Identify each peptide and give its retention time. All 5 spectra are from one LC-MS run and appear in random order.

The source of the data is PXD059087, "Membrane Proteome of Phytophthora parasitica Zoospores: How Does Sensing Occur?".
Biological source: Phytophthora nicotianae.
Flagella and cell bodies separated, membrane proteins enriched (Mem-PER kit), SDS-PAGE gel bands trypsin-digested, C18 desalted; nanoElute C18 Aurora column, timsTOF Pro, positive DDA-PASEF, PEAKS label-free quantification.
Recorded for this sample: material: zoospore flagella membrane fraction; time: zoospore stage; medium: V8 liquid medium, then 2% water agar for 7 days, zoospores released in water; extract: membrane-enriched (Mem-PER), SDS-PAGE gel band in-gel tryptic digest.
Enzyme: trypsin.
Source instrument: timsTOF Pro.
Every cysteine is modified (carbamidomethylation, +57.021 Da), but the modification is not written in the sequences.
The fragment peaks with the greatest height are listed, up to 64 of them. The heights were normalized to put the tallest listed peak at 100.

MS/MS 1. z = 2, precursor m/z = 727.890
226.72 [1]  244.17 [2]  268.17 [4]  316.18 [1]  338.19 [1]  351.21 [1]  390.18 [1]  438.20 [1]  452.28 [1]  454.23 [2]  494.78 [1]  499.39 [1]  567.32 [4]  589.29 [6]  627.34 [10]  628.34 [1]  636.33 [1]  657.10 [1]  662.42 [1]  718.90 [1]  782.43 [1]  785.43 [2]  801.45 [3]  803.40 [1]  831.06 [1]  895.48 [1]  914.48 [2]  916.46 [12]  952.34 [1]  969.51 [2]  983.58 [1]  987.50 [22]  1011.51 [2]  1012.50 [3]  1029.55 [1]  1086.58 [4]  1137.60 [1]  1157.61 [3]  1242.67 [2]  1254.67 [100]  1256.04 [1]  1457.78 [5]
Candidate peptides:
  SLPAVADLVTEN(+0.98)PK (very likely)
Matched peaks: y2 244.17 | internal PAV 268.17 | b4-H2O 351.21 | internal PAVADL 567.32 | y5 589.29 | b7-H2O 636.33 | parent-H2O++ 718.90 | y7 801.45 | y8 916.46 | y9-H2O 969.51 | y9 987.50 | y10 1086.58 | y11 1157.61 | y12 1254.67
tR = 31.8 min

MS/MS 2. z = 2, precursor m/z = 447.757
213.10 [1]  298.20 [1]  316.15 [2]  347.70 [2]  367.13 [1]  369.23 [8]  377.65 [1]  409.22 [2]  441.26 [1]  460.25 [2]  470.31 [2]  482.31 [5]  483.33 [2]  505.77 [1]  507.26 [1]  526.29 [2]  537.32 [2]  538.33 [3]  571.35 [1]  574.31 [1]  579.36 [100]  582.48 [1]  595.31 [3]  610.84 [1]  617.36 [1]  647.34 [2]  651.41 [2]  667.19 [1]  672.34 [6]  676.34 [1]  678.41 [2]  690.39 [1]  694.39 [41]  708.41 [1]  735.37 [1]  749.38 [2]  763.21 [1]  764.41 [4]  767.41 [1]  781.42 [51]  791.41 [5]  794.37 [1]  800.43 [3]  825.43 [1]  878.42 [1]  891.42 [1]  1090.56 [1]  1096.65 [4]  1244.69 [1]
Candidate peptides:
  LSDPLPRP (near certain)
Matched peaks: b3 316.15 | y6++ 347.70 | y3 369.23 | y4 482.31 | b5 526.29 | y5 579.36 | y6 694.39 | y7-NH3 764.41 | y7 781.42
tR = 21.0 min

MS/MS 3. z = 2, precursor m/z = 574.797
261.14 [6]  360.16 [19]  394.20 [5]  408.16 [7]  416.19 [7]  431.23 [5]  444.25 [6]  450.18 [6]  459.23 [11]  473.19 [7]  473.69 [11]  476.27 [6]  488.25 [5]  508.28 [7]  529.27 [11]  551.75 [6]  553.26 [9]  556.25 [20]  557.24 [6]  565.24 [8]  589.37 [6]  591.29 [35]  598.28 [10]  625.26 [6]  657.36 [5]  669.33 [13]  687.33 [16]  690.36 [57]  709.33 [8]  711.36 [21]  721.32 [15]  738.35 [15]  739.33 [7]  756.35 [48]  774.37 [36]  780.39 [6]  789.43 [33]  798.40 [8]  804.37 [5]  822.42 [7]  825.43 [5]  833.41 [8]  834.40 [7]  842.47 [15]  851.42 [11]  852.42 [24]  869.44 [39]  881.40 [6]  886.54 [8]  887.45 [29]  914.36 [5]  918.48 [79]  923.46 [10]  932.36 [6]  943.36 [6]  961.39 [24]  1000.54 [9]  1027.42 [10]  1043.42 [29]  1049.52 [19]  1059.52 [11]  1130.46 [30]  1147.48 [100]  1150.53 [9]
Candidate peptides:
  VMEVVN(+0.98)GMLR (near certain)
Matched peaks: b3 360.16 | a4 431.23 | b4 459.23 | y4 476.27 | y5 591.29 | y6 690.36 | y7 789.43 | y8 918.48 | y9 1049.52
tR = 27.4 min

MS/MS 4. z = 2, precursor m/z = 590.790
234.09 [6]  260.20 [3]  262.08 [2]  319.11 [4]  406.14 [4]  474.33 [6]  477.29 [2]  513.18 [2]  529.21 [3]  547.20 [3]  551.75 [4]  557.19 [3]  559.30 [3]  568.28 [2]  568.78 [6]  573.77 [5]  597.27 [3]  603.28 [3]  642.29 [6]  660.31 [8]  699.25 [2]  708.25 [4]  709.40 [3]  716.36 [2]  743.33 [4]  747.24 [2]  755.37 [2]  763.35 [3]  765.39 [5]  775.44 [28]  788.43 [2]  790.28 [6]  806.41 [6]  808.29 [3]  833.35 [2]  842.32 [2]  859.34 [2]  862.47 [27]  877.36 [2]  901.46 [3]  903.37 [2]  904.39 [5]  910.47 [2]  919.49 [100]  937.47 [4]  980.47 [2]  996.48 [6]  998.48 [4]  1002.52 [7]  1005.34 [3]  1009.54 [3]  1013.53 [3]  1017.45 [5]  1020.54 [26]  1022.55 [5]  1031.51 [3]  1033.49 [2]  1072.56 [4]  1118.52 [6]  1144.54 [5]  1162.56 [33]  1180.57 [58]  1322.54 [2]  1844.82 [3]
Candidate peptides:
  CTGSWDTLLK (near certain)
Matched peaks: a2 234.09 | b2 262.08 | b3 319.11 | b4 406.14 | y4 474.33 | y6 775.44 | b7-H2O 790.28 | b7 808.29 | y7 862.47 | b8-H2O 903.37 | y8 919.49 | y9-H2O 1002.52 | y9 1020.54 | parent 1180.57
tR = 28.6 min

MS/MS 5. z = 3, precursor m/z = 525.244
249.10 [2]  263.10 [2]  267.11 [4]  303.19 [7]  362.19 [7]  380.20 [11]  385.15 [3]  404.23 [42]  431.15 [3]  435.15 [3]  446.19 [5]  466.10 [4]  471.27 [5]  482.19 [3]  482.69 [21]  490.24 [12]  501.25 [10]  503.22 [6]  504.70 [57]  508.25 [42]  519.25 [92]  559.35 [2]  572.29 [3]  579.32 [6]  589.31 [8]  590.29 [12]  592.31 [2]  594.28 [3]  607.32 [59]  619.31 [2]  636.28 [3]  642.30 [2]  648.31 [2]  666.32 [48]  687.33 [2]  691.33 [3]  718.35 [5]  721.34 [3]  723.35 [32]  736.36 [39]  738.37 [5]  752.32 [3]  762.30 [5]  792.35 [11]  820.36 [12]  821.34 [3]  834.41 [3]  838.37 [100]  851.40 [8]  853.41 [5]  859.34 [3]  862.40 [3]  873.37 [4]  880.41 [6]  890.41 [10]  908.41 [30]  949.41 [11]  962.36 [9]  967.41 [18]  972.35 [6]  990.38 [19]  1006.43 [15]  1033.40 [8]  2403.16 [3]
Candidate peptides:
  EHLQVEN(+0.98)GFDTGAR (near certain)
Matched peaks: b2-H2O 249.10 | internal FD 263.10 | b2 267.11 | b3-H2O 362.19 | b3 380.20 | y4 404.23 | b4-H2O 490.24 | y5-H2O 501.25 | b4 508.25 | y5 519.25 | a5 579.32 | b5-H2O 589.31 | b5-NH3 590.29 | b5 607.32 | b11++ 636.28 | y6-H2O 648.31 | y6 666.32 | b6-H2O 718.35 | y7 723.35 | b6 736.36 | y8-H2O 820.36 | y8-NH3 821.34 | y8 838.37 | b7 851.40 | b8-H2O 890.41 | b8 908.41 | y9-H2O 949.41 | y9 967.41
tR = 16.5 min